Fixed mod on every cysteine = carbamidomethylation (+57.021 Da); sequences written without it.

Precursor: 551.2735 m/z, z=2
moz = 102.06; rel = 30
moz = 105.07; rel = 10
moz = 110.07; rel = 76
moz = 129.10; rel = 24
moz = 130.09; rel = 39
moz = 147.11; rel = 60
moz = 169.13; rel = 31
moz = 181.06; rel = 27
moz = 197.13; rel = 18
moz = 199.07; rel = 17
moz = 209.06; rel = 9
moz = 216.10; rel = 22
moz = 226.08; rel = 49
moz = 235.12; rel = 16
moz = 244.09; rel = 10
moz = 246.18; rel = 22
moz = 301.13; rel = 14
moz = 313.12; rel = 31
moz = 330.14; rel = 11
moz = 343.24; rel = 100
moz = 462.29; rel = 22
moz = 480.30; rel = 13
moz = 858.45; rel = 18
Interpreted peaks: 147.11 y1 +K | 246.18 y2 +V | 343.24 y3 +P | 480.30 y4 +H | 858.45 y7 +SQY | 244.09 b2 +EN | 129.10 y1-18 | 130.09 y1-17 | 462.29 y4-18 | 226.08 b2-18 | 313.12 b3-18 | 102.06 a1 | 216.10 a2 | 169.13 int. PV-28 | 197.13 int. PV | 235.12 int. HP | 301.13 int. YH | 330.14 int. NSQ | 110.07 H immonium
Candidate: ENSQYHPVK
Reliability: 0.99
Mods: none | Calculated monoisotopic mass: 1100.5251 Da | Matched intensity: 91% | Measured neutral mass: 1100.532 Da

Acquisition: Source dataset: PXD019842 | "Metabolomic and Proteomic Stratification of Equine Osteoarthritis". Taxon: Equus caballus. Sample conditions: material: synovial fluid; extract: ProteoMiner depleted. Proteins were proteolysed with trypsin. Instrument used: Q Exactive.